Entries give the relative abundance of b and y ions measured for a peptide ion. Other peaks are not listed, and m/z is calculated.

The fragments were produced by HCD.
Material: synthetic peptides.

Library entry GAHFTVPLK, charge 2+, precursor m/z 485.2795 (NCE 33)
129.066 79 b2
147.113 719 y1
260.197 174 y2
266.125 510 b3
307.158 18 b6++
355.685 116 b7++
357.250 999 y3
413.193 141 b4
421.250 719 y7++
456.318 79 y4
456.769 42 y8++
514.241 173 b5
557.366 165 y5
613.309 389 b6
704.434 388 y6
710.362 33 b7
823.446 46 b8
841.493 38 y7

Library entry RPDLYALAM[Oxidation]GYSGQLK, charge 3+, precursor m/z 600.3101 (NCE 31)
147.113 101 y1
254.161 18 b2
260.197 77 y2
323.171 30 b5++
358.690 142 b6++
369.188 78 b3
388.255 9 y3
415.232 125 b7++
445.277 116 y4
450.218 77 y8++
450.751 99 b8++
482.272 114 b4
485.737 15 y9++
532.309 363 y5
645.336 215 b5
695.372 153 y6
716.373 999 b6
752.394 719 y7
773.385 12 y14++
829.457 641 b7
899.429 311 y8
900.494 468 b8
970.466 175 y9
1047.529 16 b9
1104.551 45 b10

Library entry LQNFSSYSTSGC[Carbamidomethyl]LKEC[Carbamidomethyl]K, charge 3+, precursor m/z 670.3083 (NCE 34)
147.113 439 y1
242.150 999 b2
307.143 503 y2
356.193 183 b3
436.186 198 y3
564.281 307 y4
585.268 248 y10++
666.800 241 y11++
677.365 260 y5
710.316 262 y12++
753.832 317 y13++
827.366 246 y14++
837.396 104 y6
884.387 300 y15++
894.417 478 y7
981.449 633 y8
1082.497 435 y9
1169.529 616 y10
1332.592 231 y11
1419.624 184 y12
1506.656 122 y13

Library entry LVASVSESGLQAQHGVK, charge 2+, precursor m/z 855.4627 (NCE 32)
147.113 90 y1
213.160 769 b2
246.181 21 y2
284.197 290 b3
303.203 196 y3
371.229 298 b4
440.262 413 y4
470.297 53 b5
512.780 44 y10++
557.329 14 b6
568.320 149 y5
577.302 22 y11++
620.818 121 y12++
639.357 288 y6
670.352 51 y13++
686.372 13 b7
704.365 13 b14++
713.868 118 y14++
749.386 221 y15++
767.416 208 y7
773.404 18 b8
798.921 43 y16++
880.500 95 y8
937.521 331 y9
1024.553 568 y10
1153.596 278 y11
1240.628 999 y12
1339.696 167 y13
1426.729 173 y14
1497.766 219 y15

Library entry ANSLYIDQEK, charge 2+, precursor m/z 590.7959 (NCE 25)
147.113 72 y1
186.087 471 b2
273.119 350 b3
276.155 38 y2
386.203 103 b4
398.198 42 y6++
404.214 71 y3
454.740 14 y7++
498.256 31 y8++
519.241 300 y4
549.267 52 b5
555.277 29 y9++
632.325 495 y5
662.351 12 b6
777.378 15 b7
795.388 999 y6
905.436 3 b8
908.472 228 y7
995.504 432 y8
1109.547 11 y9

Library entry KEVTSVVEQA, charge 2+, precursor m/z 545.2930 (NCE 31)
218.114 290 y2
258.145 43 b2
322.684 18 b6++
347.156 63 y3
357.213 138 b3
372.219 67 b7++
436.740 51 b8++
446.225 32 y4
458.261 91 b4
500.769 8 b9++
545.293 168 y5
644.361 999 b6
743.430 904 b7
872.472 429 b8
1000.531 30 b9

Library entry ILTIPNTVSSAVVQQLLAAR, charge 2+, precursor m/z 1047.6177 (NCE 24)
175.119 43 y1
227.175 104 b2
246.156 61 y2
317.193 119 y3
328.223 463 b3
430.277 58 y4
441.307 147 b4
538.360 6 b5
543.361 35 y5
652.403 12 b6
671.420 53 y6
753.451 17 b7
778.941 2 y15++
799.478 120 y7
827.468 999 y16++
852.519 24 b8
884.010 138 y17++
898.547 131 y8
934.534 36 y18++
939.551 6 b9
991.076 13 y19++
997.615 103 y9
1026.583 7 b10
1068.652 63 y10
1097.620 3 b11
1155.684 85 y11
1196.688 19 b12
1242.716 274 y12
1295.757 7 b13
1341.785 85 y13
1423.816 5 b14
1442.833 38 y14
1551.874 3 b15
1556.875 30 y15
1653.928 768 y16
1664.958 3 b16
1767.012 10 y17
1778.042 4 b17
1868.060 8 y18

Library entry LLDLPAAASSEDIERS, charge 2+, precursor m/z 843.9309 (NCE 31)
227.175 210 b2
262.151 49 y2
342.202 999 b3
391.194 27 y3
455.286 33 b4
497.228 2 y9++
504.278 116 y4
532.746 1 y10++
552.339 9 b5
568.265 2 y11++
616.791 192 y12++
619.305 47 y5
623.376 4 b6
673.333 23 y13++
694.413 8 b7
748.347 24 y6
765.451 5 b8
835.379 71 y7
852.483 1 b9
922.411 176 y8
993.448 186 y9
1064.485 158 y10
1135.523 120 y11
1232.575 898 y12
1345.659 34 y13
1460.686 74 y14
1573.770 5 y15

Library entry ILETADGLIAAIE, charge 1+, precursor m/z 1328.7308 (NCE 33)
148.060 50 y1
227.175 421 b2
261.145 83 y2
356.218 293 b3
457.266 178 b4
528.303 161 b5
643.330 220 b6
700.351 999 b7
813.435 690 b8
926.519 109 b9
997.556 101 b10
1068.594 52 b11

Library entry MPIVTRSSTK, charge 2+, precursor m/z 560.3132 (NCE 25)
147.113 70 y1
229.101 70 b2
248.160 37 y2
335.193 7 y3
342.185 179 b3
422.225 20 y4
436.737 8 b8++
441.253 52 b4
446.267 162 y8++
487.260 35 b9++
494.793 999 y9++
542.301 50 b5
578.326 30 y5
679.373 197 y6
698.402 24 b6
778.442 249 y7
785.434 14 b7
872.466 37 b8
891.526 237 y8
973.514 75 b9
988.579 199 y9

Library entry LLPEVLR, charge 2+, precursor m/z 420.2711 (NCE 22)
175.119 4 y1
227.175 121 b2
288.203 4 y2
307.187 999 y5++
324.228 1 b3
363.729 15 y6++
387.271 26 y3
516.314 24 y4
613.367 507 y5
726.451 4 y6

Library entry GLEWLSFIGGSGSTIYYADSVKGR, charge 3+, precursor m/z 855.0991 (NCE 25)
171.113 137 b2
175.119 20 y1
232.140 37 y2
300.155 156 b3
360.235 27 y3
448.235 14 y8++
486.235 193 b4
529.767 29 y9++
546.336 57 y5
599.319 190 b5
636.833 18 y11++
661.363 28 y6
680.349 22 y12++
686.351 88 b6
708.859 82 y13++
732.400 69 y7
752.376 71 y14++
780.886 264 y15++
809.397 999 y16++
833.419 87 b7
865.939 517 y17++
895.463 80 y8
939.473 340 y18++
946.503 79 b8
982.989 909 y19++
1003.525 24 b9
1039.531 313 y20++
1058.526 115 y9
1060.546 24 b10
1132.571 128 y21++
1171.611 31 y10
1197.092 26 y22++
1272.658 21 y11
1359.690 14 y12
1617.787 21 y16

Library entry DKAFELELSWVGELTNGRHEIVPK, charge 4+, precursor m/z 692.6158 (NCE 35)
147.113 284 y1
244.166 944 y2
315.166 47 b3
343.234 96 y3
456.318 43 y4
462.235 40 b4
517.264 42 b9++
575.820 67 y10++
591.277 75 b5
632.362 109 y11++
688.348 63 b12++
696.883 81 y12++
704.361 121 b6
725.394 999 y13++
726.395 161 y19+++
728.367 30 b19+++
774.928 399 y14++
833.404 225 b7
867.968 196 y15++
911.484 194 y16++
946.488 116 b8
968.026 44 y17++
1033.520 168 b9
1219.599 46 b10

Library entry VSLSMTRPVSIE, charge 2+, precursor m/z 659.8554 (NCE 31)
148.060 286 y1
187.108 343 b2
261.145 149 y2
300.192 31 b3
348.177 39 y3
387.224 61 b4
388.210 15 b7++
436.737 32 b8++
486.271 9 b9++
510.263 6 y9++
518.264 10 b5
529.787 18 b10++
544.298 112 y5
566.805 6 y10++
700.399 127 y6
775.413 177 b7
801.446 487 y7
872.466 154 b8
932.487 388 y8
971.534 126 b9
1019.519 999 y9
1058.566 224 b10
1132.603 297 y10
1171.650 49 b11
1219.635 229 y11